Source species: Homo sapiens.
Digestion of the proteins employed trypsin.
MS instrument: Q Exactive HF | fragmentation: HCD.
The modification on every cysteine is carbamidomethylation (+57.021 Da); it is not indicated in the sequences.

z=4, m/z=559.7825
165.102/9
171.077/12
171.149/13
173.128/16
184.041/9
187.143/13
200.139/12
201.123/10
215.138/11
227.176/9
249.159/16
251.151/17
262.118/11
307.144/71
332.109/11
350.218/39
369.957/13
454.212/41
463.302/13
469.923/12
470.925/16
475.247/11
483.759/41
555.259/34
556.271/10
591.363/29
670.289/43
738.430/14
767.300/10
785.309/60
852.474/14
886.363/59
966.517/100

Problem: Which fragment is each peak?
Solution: 966.517 -> b8 | 307.144 -> y2 | 785.309 -> y6 | 886.363 -> y7 | 670.289 -> y5 | 483.759 -> b8++ | 454.212 -> y3 | 350.218 -> b3 | 555.259 -> y4 | 591.363 -> b5 | 251.151 -> internal IH | 173.128 -> internal SI-CO | 738.430 -> b6 | 852.474 -> b7 | 463.302 -> b4 | 187.143 -> internal IT-CO | 215.138 -> internal IT | 475.247 -> b8-NH3++ | 262.118 -> internal FN | 332.109 -> internal TDD | 767.300 -> y6-H2O | 201.123 -> internal SI

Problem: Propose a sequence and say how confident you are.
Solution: {"VIHLQFNNIASITDDTFCK": "99%"}

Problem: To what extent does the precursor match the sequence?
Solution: The error is +0.7 ppm relative to the theoretical m/z of 559.7821.